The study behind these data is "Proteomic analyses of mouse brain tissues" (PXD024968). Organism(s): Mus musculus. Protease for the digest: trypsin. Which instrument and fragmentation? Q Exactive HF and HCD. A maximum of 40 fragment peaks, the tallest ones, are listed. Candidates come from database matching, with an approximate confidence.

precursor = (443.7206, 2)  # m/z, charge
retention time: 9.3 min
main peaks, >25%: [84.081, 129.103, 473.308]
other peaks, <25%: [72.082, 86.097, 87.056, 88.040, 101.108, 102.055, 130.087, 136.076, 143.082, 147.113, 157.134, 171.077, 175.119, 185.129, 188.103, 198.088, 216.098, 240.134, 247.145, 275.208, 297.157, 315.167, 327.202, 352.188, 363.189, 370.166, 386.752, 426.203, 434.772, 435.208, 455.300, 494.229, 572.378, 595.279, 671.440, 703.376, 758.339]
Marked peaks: 147.113 (y1 +K) | 363.189 (y3 +SE) | 494.229 (y4 +M) | 595.279 (y5 +T) | 758.339 (y6 +Y) | 129.103 (y1-H2O) | 130.087 (y1-NH3) | 101.108 (a1) | 435.208 (precursor-NH3++) | 84.081 (immonium K-NH3) | 102.055 (immonium E) | 136.076 (immonium Y)
Matches:
1. KYTMSEK (prob. 0.99)
Modified residues: none | Chemical formula: C38H63N9O13S | Error: +0.0 ppm | Intensity explained: 54% | Backbone bonds with an ion: 5 of 6 | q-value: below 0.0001 | Protein: Titin (Ttn, A2ASS6) | Location: 5888-5894 | Taxon: Mus musculus | Order not shown by the fragments: S5-E6